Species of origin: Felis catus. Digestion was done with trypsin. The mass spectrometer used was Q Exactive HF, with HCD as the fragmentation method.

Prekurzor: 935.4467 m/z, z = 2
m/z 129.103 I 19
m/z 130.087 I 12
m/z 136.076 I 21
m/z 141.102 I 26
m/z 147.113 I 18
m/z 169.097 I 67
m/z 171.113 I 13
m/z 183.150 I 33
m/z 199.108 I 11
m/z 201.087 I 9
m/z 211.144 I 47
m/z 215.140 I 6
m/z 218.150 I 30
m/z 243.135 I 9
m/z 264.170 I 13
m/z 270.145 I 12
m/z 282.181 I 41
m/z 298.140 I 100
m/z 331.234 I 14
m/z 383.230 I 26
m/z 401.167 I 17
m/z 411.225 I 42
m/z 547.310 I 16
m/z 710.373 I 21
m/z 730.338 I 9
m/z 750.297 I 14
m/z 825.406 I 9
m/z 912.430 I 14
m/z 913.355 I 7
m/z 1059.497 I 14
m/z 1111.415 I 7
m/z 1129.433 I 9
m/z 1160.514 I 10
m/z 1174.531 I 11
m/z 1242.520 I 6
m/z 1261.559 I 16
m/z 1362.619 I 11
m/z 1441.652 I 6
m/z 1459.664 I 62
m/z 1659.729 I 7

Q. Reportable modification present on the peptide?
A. Modifications to report: none.

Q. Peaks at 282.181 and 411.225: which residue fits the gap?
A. Here the gap is 129.044, a match for glutamate (E) with its residue mass of 129.043.

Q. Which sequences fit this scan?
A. {"LPAEPTSDFSDYSEIAK": "confident, 99%"}

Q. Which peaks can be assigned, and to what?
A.
| m/z | ion |
|---|---|
| 129.103 | y1-H2O |
| 130.087 | y1-NH3 |
| 136.076 | Y immonium |
| 141.102 | internal-PA-CO |
| 147.113 | y1 |
| 169.097 | internal-PA |
| 171.113 | internal-PT-CO |
| 183.150 | a2 |
| 199.108 | internal-PT |
| 201.087 | internal-AE |
| 211.144 | b2 |
| 215.140 | internal-EI-CO |
| 218.150 | y2 |
| 243.135 | internal-EI |
| 264.170 | b3-H2O |
| 282.181 | b3 |
| 298.140 | internal-PAE |
| 331.234 | y3 |
| 383.230 | a4 |
| 401.167 | internal-PTSD |
| 411.225 | b4 |
| 547.310 | y5 |
| 710.373 | y6 |
| 730.338 | y13++ |
| 825.406 | y7 |
| 912.430 | y8 |
| 1059.497 | y9 |
| 1160.514 | b11 |
| 1174.531 | y10 |
| 1261.559 | y11 |
| 1362.619 | y12 |
| 1441.652 | y13-H2O |
| 1459.664 | y13 |
| 1659.729 | y15 |

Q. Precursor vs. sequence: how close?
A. Calc. m/z 935.4413, error +5.8 ppm.

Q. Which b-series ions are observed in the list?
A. b2, b3, b4 and b11.

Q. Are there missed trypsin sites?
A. No missed cleavages.